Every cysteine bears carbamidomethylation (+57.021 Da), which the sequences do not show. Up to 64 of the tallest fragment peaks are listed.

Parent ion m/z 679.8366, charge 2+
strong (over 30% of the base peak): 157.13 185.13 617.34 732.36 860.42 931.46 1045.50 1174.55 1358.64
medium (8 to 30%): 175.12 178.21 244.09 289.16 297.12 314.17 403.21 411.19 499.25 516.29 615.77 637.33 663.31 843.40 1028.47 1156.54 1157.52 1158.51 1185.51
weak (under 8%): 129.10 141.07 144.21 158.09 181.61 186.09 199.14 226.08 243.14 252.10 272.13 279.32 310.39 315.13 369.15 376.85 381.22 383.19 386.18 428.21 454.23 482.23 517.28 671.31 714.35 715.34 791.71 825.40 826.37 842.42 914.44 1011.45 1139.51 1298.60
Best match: ALENAQDTLNNR
Posterior probability: 0.99
Calculated monoisotopic mass: 1357.6586 Da; Error: +0.0 ppm; Explained intensity: 80%; Backbone bonds with an ion: 10 of 11; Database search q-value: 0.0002; Protein match: Sorting nexin-4-like (LOC113500540, A0A7E5WAE6); Position in protein: 300-311; Organism: Trichoplusia ni; Measured neutral mass: 1357.659 Da
Annotation:
* 175.12 = y1+
* 289.16 = y2+
* 403.21 = y3+
* 516.29 = y4+
* 617.34 = y5+
* 732.36 = y6+
* 860.42 = y7+
* 931.46 = y8+
* 1045.50 = y9+
* 1174.55 = y10+
* 185.13 = b2+
* 314.17 = b3+
* 428.21 = b4+
* 499.25 = b5+
* 158.09 = y1-NH3+
* 272.13 = y2-NH3+
* 386.18 = y3-NH3+
* 714.35 = y6-H2O+
* 715.34 = y6-NH3+
* 842.42 = y7-H2O+
* 914.44 = y8-NH3+
* 1028.47 = y9-NH3+
* 1156.54 = y10-H2O+
* 1157.52 = y10-NH3+
* 411.19 = b4-NH3+
* 482.23 = b5-NH3+
* 157.13 = a2+
* 186.09 = int. NA
* 226.08 = int. EN-H2O
* 243.14 = int. LE
* 244.09 = int. EN
* 297.12 = int. ENA-H2O
* 315.13 = int. ENA

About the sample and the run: Species listed for the study: Spodoptera frugiperda and Trichoplusia ni. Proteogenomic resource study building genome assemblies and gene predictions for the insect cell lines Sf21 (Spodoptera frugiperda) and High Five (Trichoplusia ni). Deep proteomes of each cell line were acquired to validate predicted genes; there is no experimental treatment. Sample conditions: strain: High Five; material: cells; extract: tryptic peptides, high pH reversed-phase prefractionated; method: MaxQuant Andromeda peak list, HCD FTMS. The protease here was trypsin. Where isotope peaks gave a fragment's charge, it was converted to its singly charged m/z.